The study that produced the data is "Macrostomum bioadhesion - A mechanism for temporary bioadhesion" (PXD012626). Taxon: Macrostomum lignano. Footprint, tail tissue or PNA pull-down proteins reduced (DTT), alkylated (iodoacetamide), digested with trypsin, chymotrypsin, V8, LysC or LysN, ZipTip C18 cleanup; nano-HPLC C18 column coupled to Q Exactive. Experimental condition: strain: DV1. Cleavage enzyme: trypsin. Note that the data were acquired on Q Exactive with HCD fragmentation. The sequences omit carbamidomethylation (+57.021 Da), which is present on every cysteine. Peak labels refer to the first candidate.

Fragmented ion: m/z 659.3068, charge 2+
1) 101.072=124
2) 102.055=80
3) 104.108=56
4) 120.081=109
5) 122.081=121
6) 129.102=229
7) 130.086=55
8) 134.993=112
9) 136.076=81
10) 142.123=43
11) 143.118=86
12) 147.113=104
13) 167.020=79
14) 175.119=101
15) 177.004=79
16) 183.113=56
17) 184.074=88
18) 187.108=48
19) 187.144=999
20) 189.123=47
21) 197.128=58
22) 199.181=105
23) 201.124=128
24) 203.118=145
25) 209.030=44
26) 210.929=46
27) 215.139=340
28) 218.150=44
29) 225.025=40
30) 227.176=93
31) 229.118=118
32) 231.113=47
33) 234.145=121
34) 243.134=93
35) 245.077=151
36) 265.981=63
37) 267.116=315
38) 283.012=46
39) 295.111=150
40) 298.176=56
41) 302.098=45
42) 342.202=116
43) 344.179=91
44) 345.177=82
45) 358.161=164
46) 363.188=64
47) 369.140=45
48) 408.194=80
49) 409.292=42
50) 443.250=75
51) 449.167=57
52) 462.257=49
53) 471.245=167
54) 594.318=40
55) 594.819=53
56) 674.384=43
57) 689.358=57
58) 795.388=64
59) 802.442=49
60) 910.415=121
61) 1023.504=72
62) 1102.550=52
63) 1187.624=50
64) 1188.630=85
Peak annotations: y1 at 147.113, y2 at 234.145, y3 at 363.188, y4 at 462.257, y7 at 795.388, y8 at 910.415, y9 at 1023.504, b2 at 295.111, b3 at 408.194, y1-H2O at 129.102, y1-NH3 at 130.086, y3-H2O at 345.177, b2-CH4SO at 231.113, a2 at 267.116, int DGE at 302.098, int DGEF at 449.167, imm E at 102.055, imm F at 120.081
What it could be:
- M[Oxidation]FIDGEFVESK [0.99]
Elemental formula: C59H88N12O20S | Mass error: +2.4 ppm | Bond coverage: 7 of 10 | Precursor neutral mass: 1316.599 Da